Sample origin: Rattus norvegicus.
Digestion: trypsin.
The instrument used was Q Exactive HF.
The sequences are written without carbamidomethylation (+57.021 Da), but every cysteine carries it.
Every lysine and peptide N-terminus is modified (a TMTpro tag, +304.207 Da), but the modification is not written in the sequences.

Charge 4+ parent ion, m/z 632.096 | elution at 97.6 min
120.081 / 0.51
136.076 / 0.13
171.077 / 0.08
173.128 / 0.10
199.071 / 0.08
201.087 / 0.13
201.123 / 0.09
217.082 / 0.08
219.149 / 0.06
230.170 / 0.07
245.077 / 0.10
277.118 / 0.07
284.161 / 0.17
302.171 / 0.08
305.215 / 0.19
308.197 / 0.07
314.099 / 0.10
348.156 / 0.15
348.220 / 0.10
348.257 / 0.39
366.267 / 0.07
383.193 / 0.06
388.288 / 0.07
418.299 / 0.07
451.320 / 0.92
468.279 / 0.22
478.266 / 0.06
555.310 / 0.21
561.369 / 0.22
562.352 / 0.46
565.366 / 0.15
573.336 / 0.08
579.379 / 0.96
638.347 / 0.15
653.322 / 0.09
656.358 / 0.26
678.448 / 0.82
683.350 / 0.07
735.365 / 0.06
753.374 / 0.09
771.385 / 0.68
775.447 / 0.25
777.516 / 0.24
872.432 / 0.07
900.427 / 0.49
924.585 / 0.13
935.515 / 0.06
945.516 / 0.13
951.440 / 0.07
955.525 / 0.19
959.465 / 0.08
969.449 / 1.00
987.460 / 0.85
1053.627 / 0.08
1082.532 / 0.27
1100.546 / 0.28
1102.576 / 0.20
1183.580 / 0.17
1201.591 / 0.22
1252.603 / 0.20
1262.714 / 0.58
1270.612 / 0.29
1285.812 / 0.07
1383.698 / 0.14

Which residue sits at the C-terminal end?
Lysine, symbol K.

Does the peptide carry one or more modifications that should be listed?
No.

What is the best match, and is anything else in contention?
{"YSTDESITSLAEFVVQK": 0.99}

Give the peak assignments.
b6-H2O: 969.449
y2: 579.379
y1: 451.320
b6: 987.460
y3: 678.448
b4: 771.385
imm F: 120.081
b5: 900.427
y2-NH3: 562.352
b9-H2O: 1270.612
b7: 1100.546
b7-H2O: 1082.532
b3: 656.358
y4: 777.516
y2-H2O: 561.369
b1: 468.279
b8: 1201.591
b2: 555.310
intact tag: 305.215
int(SIT-H2O): 284.161
b8-H2O: 1183.580
int(AEF): 348.156
b3-H2O: 638.347
b10-H2O: 1383.698
y5: 924.585
int(AE): 201.087
imm Y: 136.076
int(SI-CO): 173.128
int(DE): 245.077
int(SI): 201.123
b4-H2O: 753.374
int(SIT): 302.171
int(TD-H2O): 199.071
int(TD): 217.082
y6: 1053.627
a6: 959.465
a5: 872.432
int(EF): 277.118
y14²⁺: 935.515

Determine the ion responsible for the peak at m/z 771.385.
m/z 771.385 represents b4, namely the first 4 residues (YSTD), charge 1+.